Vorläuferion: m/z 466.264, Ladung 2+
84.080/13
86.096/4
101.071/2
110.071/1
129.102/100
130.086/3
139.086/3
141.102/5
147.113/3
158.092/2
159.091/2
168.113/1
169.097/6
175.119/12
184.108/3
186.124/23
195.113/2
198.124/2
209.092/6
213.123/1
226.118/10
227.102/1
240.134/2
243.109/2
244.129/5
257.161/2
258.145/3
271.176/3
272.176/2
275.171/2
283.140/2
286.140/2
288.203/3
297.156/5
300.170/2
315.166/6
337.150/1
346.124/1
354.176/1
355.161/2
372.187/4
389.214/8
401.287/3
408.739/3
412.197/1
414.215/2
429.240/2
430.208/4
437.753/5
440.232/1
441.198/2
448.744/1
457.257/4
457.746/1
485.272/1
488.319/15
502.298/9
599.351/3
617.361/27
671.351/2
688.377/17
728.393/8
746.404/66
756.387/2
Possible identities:
* GKEESLLR - high, 99%
Modifications: none
Theoretical neutral mass: 930.5134 Da
Share of listed intensity explained: 49%
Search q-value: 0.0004
Observed mass: 930.513 Da
Residues whose order the peaks leave open: none
Ions assigned:
- Imm-K-NH3, 84.080
- Imm-L/I, 86.096
- y1-NH3, 158.092
- b2-H2O, 168.113
- b2-NH3, 169.097
- y1, 175.119
- b2, 186.124
- int KE-H2O, 240.134
- int KE, 258.145
- y2-NH3, 271.176
- y2, 288.203
- b3-H2O, 297.156
- b3, 315.166
- int EES, 346.124
- y3, 401.287
- y7-NH3++, 429.240
- y7++, 437.753
- p-H2O++, 457.257
- p-NH3++, 457.746
- y4, 488.319
- y5-H2O, 599.351
- y5, 617.361
- y6-H2O, 728.393
- y6, 746.404
Apparently also in the isolation window: DKWLNQK/2 at m/z 466.25, with y1 147.113, b2 244.129, y2 275.171, y3 389.214, b3 430.208, y4 502.298, y5 688.377

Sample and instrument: Sample: Prevotella intermedia ATCC 25611 = DSM 20706. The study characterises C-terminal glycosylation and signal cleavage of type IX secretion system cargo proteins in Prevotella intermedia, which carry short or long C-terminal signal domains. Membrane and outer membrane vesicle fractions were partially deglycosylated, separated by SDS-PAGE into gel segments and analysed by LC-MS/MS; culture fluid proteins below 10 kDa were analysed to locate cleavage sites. Experimental condition: strain: ATCC 25611; medium: brain-heart infusion and tryptic soy broth with hemin, vitamin K and cysteine; time: 24 h growth. Protease for the digest: trypsin. Instrument for these spectra: Orbitrap Fusion Lumos.